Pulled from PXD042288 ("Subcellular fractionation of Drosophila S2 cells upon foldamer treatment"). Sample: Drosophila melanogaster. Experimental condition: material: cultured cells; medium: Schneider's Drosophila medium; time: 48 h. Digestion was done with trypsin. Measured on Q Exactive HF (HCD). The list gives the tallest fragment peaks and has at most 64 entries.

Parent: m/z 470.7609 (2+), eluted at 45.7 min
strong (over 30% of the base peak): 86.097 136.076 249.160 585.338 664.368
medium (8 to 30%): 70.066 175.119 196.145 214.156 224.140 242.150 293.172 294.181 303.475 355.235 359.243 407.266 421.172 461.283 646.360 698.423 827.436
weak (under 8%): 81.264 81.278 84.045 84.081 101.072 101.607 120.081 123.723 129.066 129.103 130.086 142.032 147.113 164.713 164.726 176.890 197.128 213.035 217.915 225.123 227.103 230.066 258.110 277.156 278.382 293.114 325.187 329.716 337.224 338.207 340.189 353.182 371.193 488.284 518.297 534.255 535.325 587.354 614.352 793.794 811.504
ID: LYEQLFK (99%)
Mods: none | Elemental formula: C46H69N9O12 | Calculated mass: 939.5066 Da | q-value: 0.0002 | From protein: Probable glutamine--tRNA ligase (GlnRS, Q9Y105) | Residues: 695-701 | Stretches of unproven order: none
Peak assignments: 84.045 [Imm-E-H2O] | 84.081 [Imm-K-NH3] | 86.097 [Imm-L/I] | 101.072 [Imm-Q] | 120.081 [Imm-F] | 129.103 [y1-H2O+] | 130.086 [y1-NH3+] | 136.076 [Imm-Y] | 147.113 [y1+] | 249.160 [a2+] | 258.110 [int. EQ] | 277.156 [b2+] | 293.114 [int. YE] | 294.181 [y2+] | 353.182 [int. EQL-H2O] | 371.193 [int. EQL] | 407.266 [y3+] | 421.172 [int. YEQ] | 518.297 [y4-NH3+] | 534.255 [b4+] | 535.325 [y4+] | 646.360 [y5-H2O+] | 664.368 [y5+] | 827.436 [y6+]
Looks chimeric with: QLLPELAR/2 at m/z 470.28, with 175.119 [y1+] | 242.150 [b2+] | 355.235 [b3+] | 359.243 [y3+] | 488.284 [y4+] | 585.338 [y5+] | 698.423 [y6+] | 811.504 [y7+]